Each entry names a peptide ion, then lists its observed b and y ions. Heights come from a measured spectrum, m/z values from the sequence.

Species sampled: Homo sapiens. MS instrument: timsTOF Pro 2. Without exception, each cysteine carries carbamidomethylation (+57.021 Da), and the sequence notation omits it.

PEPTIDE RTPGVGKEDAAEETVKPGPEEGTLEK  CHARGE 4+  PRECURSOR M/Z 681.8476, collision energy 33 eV
[258.156, 46%] [b2]  [276.155, 54%] [y2]  [412.230, 10%] [b4]  [413.233, 56%] [b8++]  [470.746, 56%] [b9++]
[506.265, 58%] [b10++]  [511.299, 21%] [b5]  [528.764, 100%] [y10++]  [547.309, 38%] [y5]  [568.320, 29%] [b6]
[592.812, 41%] [y11++]  [606.304, 49%] [b12++]  [642.346, 38%] [y12++]  [670.826, 44%] [b13++]  [676.351, 4%] [y6]
[692.870, 30%] [y13++]  [696.415, 34%] [b7]  [721.350, 67%] [b14++]  [757.391, 51%] [y14++]  [770.884, 42%] [b15++]
[821.912, 65%] [y15++]  [825.458, 6%] [b8]  [834.931, 59%] [b16++]  [857.431, 24%] [y16++]  [892.949, 53%] [y17++]
[902.447, 55%] [y8]  [940.485, 29%] [b9]  [950.463, 38%] [y18++]  [959.468, 15%] [y9]  [960.495, 23%] [b19++]
[1014.984, 41%] [y19++]  [1056.521, 47%] [y10]  [1340.644, 26%] [b13]

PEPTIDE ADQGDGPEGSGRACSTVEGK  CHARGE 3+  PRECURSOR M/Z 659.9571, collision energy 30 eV
[315.130, 36%] [b3]  [372.151, 9%] [b4]  [487.178, 33%] [b5]  [532.761, 83%] [y10++]  [544.200, 37%] [b6]
[576.277, 29%] [y11++]  [604.788, 48%] [y12++]  [620.325, 31%] [y6]  [717.836, 52%] [y14++]  [746.346, 100%] [y15++]
[780.356, 25%] [y7]  [803.860, 36%] [y16++]  [832.371, 44%] [y17++]  [887.868, 38%] [b18++]  [896.400, 43%] [y18++]

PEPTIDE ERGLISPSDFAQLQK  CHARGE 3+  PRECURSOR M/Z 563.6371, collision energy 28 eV
[388.255, 35%] [y3]  [516.314, 33%] [y4]  [517.269, 50%] [y9++]  [560.785, 100%] [y10++]  [569.341, 43%] [b5]
[587.299, 60%] [b11++]  [587.351, 83%] [y5]  [617.327, 44%] [y11++]  [651.328, 53%] [b12++]  [656.373, 39%] [b6]
[702.380, 61%] [y13++]  [734.420, 35%] [y6]  [849.446, 32%] [y7]  [936.479, 39%] [y8]  [955.484, 21%] [b9]
[1033.531, 43%] [y9]  [1233.647, 25%] [y11]

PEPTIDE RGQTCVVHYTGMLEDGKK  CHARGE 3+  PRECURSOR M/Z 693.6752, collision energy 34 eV
[275.208, 6%] [y2]  [302.137, 36%] [b5++]  [332.229, 54%] [y3]  [401.205, 39%] [b7++]  [447.256, 46%] [y4]
[469.735, 92%] [b8++]  [489.750, 35%] [y9++]  [551.267, 70%] [b9++]  [571.282, 44%] [y10++]  [576.299, 18%] [y5]
[601.790, 58%] [b10++]  [603.267, 37%] [b5]  [630.301, 39%] [b11++]  [639.811, 51%] [y11++]  [689.345, 22%] [y12++]
[689.383, 15%] [y6]  [695.821, 50%] [b12++]  [702.335, 35%] [b6]  [738.879, 30%] [y13++]  [752.363, 60%] [b13++]
[801.404, 100%] [b7]  [816.885, 2%] [b14++]  [818.895, 25%] [y14++]  [820.423, 29%] [y7]  [874.398, 73%] [b15++]
[877.445, 44%] [y8]  [902.909, 55%] [b16++]  [933.448, 25%] [y16++]  [938.463, 9%] [b8]  [966.956, 8%] [b17++]
[978.492, 74%] [y9]  [1101.526, 24%] [b9]  [1141.556, 28%] [y10]  [1278.615, 28%] [y11]

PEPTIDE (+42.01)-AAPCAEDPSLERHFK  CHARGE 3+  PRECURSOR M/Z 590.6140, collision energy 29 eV
[294.181, 34%] [y2]  [442.175, 15%] [b4]  [507.280, 100%] [y8++]  [564.793, 30%] [y9++]  [587.341, 37%] [y4]
[629.315, 19%] [y10++]  [664.833, 36%] [y11++]  [716.384, 25%] [y5]  [744.849, 21%] [y12++]  [793.375, 79%] [y13++]
[829.468, 25%] [y6]  [916.500, 20%] [y7]  [1013.553, 23%] [y8]  [1328.659, 13%] [y11]

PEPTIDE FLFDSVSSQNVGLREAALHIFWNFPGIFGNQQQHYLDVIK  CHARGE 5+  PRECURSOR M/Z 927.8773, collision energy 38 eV
[408.228, 16%] [b3]  [523.255, 16%] [b4]  [587.376, 27%] [y5]  [610.287, 22%] [b5]  [709.356, 22%] [b6]
[721.873, 19%] [y12++]  [796.388, 17%] [b7]  [875.942, 26%] [b16++]  [887.499, 3%] [y7]  [928.986, 100%] [y16++]
[1002.521, 17%] [y17++]  [1059.542, 26%] [y18++]  [1166.608, 14%] [b21++]  [1259.647, 28%] [b22++]  [1282.658, 26%] [y21++]
[1316.669, 18%] [b23++]  [1390.203, 18%] [b24++]

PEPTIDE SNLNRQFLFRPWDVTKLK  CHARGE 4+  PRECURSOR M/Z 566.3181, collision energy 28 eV
[202.082, 44%] [b2]  [245.173, 48%] [y4++]  [260.197, 29%] [y2]  [293.159, 33%] [b5++]  [294.708, 33%] [y5++]
[315.166, 8%] [b3]  [357.188, 29%] [b6++]  [429.209, 30%] [b4]  [430.722, 25%] [b7++]  [487.264, 43%] [b8++]
[489.340, 53%] [y4]  [571.838, 8%] [y9++]  [585.310, 23%] [b5]  [588.408, 30%] [y5]  [645.372, 96%] [y10++]
[701.914, 100%] [y11++]  [703.435, 14%] [y6]  [713.369, 44%] [b6]  [775.448, 50%] [y12++]  [837.929, 55%] [b13++]
[839.477, 32%] [y13++]  [860.437, 37%] [b7]  [887.463, 31%] [b14++]  [937.987, 34%] [b15++]  [973.521, 17%] [b8]
[986.567, 27%] [y8]

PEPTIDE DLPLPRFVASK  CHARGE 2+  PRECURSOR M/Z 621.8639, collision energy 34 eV
[234.145, 100%] [y2]  [326.171, 75%] [b3]  [551.319, 76%] [y5]  [692.409, 9%] [b6]  [804.473, 74%] [y7]
[917.557, 36%] [y8]  [1009.583, 61%] [b9]  [1014.609, 64%] [y9]  [1096.615, 48%] [b10]